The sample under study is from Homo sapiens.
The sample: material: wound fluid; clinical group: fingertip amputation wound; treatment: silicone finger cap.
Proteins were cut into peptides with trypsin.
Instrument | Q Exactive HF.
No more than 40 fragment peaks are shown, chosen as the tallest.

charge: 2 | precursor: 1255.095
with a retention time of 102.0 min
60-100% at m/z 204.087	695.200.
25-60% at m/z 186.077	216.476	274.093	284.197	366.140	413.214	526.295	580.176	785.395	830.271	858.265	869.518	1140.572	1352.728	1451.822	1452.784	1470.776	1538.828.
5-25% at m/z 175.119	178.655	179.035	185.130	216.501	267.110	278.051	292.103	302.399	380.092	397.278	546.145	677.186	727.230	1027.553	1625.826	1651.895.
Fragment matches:
| m/z | ion |
|---|---|
| 413.214 | y(3) |
| 526.295 | y(4) |
| 785.395 | y(6) |
| 1140.572 | y(9) |
| 1352.728 | y(11) |
| 1451.822 | y(12) |
| 1538.828 | y(13) |
| 1651.895 | y(14) |
| 380.092 | b(3) |
| 580.176 | b(5) |
| 695.200 | b(6) |
| 858.265 | b(7) |
| 677.186 | b(6)-18 |
| 830.271 | a(7) |
ID: MPC[+47.9847]AEDYLSVVLNQLC[+57.0215]VLHEK
Match confidence: strong
Mods: trioxidation on C3 and carbamidomethylation on C16; Explained intensity: 48%; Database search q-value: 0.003; Protein: Albumin (ALB, P02768); Position in protein: 470-490; Taxon: Homo sapiens; Precursor neutral mass: 2508.175 Da